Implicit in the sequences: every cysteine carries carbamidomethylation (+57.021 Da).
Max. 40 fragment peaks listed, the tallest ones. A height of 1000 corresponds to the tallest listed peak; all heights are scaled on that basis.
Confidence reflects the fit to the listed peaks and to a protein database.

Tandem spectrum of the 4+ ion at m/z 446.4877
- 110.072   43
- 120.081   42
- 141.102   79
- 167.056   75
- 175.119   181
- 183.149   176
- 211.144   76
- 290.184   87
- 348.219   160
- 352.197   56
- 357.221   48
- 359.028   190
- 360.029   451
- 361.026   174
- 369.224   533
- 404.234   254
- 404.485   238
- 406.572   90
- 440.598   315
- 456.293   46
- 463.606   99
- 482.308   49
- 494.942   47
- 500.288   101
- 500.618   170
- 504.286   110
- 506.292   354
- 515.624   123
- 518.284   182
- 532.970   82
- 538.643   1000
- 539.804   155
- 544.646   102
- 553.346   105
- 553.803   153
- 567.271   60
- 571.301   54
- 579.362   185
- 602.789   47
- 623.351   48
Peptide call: none found

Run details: Species of origin: Homo sapiens. Conditions of this sample: material: cultured cells (cell line). Mass spectrometer used: Q Exactive HF.